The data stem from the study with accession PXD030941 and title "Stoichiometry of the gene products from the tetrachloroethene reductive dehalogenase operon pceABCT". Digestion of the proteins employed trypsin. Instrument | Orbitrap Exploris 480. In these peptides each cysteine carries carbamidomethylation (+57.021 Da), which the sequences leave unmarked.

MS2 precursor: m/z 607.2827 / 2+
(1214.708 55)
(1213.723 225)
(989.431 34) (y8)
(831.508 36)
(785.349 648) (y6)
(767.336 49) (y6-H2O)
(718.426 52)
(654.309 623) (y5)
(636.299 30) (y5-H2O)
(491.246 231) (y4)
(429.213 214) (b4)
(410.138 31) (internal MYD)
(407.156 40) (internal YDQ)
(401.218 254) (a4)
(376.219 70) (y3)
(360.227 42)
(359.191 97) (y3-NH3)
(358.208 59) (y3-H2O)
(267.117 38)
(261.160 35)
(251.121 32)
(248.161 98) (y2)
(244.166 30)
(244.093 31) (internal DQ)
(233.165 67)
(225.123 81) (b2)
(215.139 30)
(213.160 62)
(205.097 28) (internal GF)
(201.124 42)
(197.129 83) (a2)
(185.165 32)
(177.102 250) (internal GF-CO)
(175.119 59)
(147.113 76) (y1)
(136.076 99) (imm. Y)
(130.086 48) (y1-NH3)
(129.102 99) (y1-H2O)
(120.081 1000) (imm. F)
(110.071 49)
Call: [Gln->pyro-Glu]-QLGFMYDQTK
Reliability: firm
Calculated mass: 1212.5485 Da
Intensity explained: 83%
Bond coverage: 7 of 9
Neutral mass: 1212.551 Da